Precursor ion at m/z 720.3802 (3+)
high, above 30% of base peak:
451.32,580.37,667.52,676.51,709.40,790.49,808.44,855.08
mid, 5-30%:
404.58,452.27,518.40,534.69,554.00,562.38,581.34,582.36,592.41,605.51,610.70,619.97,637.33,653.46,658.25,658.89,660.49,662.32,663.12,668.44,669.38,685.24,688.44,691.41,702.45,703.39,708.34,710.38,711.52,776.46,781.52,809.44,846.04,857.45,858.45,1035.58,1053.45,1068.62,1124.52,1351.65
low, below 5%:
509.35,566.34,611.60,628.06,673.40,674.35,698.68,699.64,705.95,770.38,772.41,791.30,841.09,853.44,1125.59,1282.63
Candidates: {"SNHGGIASESLAGGLVEEK(tmtpro)": "secure"}
Mods: a TMTpro tag on K19
Molecular formula: C85[13C]7H152N24[15N]2O33
Monoisotopic mass: 2158.1191 Da
Intensity explained: 72%
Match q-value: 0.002
Source protein: Nuclear receptor coactivator 6 (NCOA6, Q14686)
Protein's organism: Homo sapiens
Neutral mass: 2158.119 Da
Marked peaks: 451.32 y1; 580.37 y2; 709.40 y3; 808.44 y4; 1035.58 y7; 566.34 b6; 637.33 b7; 853.44 b9; 1053.45 b11; 1124.52 b12; 619.97 b14²⁺; 1351.65 b15; 676.51 b15²⁺; 790.49 b17²⁺; 855.08 b18²⁺; 562.38 y2-H2O; 667.52 b15-H2O²⁺; 781.52 b17-H2O²⁺; 846.04 b18-H2O²⁺; 518.40 y7²⁺ or b11-H2O²⁺; 554.00 y8²⁺ or b12-H2O²⁺; 610.70 y9²⁺ or b14-H2O²⁺; 691.41 y3-H2O or y18³⁺; 452.27 y1 iso1; 581.34 y2 iso1; 710.38 y3 iso1; 809.44 y4 iso1; 1125.59 b12 iso1

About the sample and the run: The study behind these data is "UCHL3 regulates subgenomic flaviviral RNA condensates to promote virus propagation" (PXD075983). This one is from Homo sapiens. Experimental condition: strain: HEK293; material: streptavidin pulldown of cell lysate; extract: biotinylated proteins (BASU proximity labelling, streptavidin enrichment); mixed conditions: ZIKV sfRNA-BoxB or control RNA motif, Zika virus or mock infection. Protease used: trypsin. Data were collected with CID fragmentation on Q Exactive HF. MS2 resolution: low (0.5 m/z tolerance).